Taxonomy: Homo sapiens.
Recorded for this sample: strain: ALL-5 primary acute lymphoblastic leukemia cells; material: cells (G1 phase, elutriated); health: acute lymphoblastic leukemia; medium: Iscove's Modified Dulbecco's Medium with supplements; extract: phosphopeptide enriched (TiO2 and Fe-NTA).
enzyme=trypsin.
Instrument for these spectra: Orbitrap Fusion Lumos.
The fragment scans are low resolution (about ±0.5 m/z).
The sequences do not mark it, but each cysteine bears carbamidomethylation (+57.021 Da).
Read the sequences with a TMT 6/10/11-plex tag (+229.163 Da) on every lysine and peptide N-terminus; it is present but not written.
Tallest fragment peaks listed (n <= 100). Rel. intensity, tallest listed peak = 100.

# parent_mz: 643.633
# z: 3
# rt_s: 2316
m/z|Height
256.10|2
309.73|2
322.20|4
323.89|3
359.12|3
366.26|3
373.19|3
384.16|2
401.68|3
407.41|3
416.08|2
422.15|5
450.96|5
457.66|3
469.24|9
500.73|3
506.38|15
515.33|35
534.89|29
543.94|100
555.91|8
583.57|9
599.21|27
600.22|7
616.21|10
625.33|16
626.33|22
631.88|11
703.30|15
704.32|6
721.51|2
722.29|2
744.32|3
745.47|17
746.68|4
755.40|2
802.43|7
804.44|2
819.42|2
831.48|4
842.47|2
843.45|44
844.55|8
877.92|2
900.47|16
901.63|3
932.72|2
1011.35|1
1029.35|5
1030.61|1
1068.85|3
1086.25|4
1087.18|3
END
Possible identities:
- M[+15.9949]SS[+79.9663]LVGPTQSFFM[+15.9949]R, strong
- M[+15.9949]S[+79.9663]SLVGPTQSFFM[+15.9949]R, very weak
The doubt is over which residue is modified.
Modifications: oxidation on M1, phosphorylation on S3 and oxidation on M13
Chemical formula: C78[13C]4H131N19[15N]O27PS2
Theoretical neutral mass: 1927.8776 Da
Measured neutral mass: 1927.877 Da
Explained peaks (first sequence):
* 322.20 = y2
* 469.24 = y3
* 500.73 = b8-H3PO4 2+
* 506.38 = y8-H2O 2+
* 515.33 = y8 2+
* 534.89 = y9-H2O 2+
* 543.94 = y9 2+
* 599.21 = y4-NH3
* 600.22 = y4-NH3 M+1
* 616.21 = y4
* 703.30 = y5
* 704.32 = y5 M+1
* 744.32 = b4
* 745.47 = b5-H3PO4
* 802.43 = b6-H3PO4
* 831.48 = y6
* 843.45 = b5
* 844.55 = b5 M+1
* 900.47 = b6
* 901.63 = b6 M+1